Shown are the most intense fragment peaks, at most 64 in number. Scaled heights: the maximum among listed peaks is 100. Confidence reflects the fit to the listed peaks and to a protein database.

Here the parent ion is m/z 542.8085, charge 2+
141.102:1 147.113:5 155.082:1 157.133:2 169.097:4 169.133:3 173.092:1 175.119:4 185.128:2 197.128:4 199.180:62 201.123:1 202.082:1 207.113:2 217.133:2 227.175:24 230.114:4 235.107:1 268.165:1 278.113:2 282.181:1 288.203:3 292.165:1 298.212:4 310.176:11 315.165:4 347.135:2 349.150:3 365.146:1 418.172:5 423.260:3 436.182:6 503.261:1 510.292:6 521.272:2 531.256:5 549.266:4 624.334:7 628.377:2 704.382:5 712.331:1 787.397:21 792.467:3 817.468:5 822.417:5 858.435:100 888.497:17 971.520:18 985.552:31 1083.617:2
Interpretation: LLAYNSLYK (confidence 90%)
Calculated monoisotopic mass: 1083.5964 Da; Explained intensity: 72%; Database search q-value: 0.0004; Taxon: Mus musculus; Residues whose order the peaks leave open: none
Assignments: 858.435 (y7+), 199.180 (a2+), 227.175 (b2+), 787.397 (y6+), 971.520 (y8+), 310.176 (y2+), 624.334 (y5+), 436.182 (internal AYNS), 510.292 (y4+), 147.113 (y1+), 315.165 (internal NSL), 298.212 (b3+), 423.260 (y3+), 349.150 (internal AYN), 207.113 (internal AY-CO), 347.135 (internal YNS-H2O), 278.113 (internal YN), 157.133 (internal LA-CO), 185.128 (internal LA), 235.107 (internal AY), 201.123 (internal SL), 202.082 (internal NS), 365.146 (internal YNS), 292.165 (y2-H2O+)

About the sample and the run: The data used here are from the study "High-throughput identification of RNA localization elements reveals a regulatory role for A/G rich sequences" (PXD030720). The sample is from Mus musculus. Desthiobiotinylated in vitro transcribed RNA probes on streptavidin beads incubated with differentiated CAD or N2a cell lysate; eluates TCA-precipitated, microwave-assisted trypsin digestion; nanoAcquity UPLC with Q Exactive, HCD; MaxQuant label-free. Sample details: material: RNA pull-down eluate from differentiated neuronal cell lysate; extract: desthiobiotinylated RNA affinity purification. The peptides result from digestion with trypsin. Recorded on Q Exactive HF. Note that fragments of known charge are reported as if singly charged.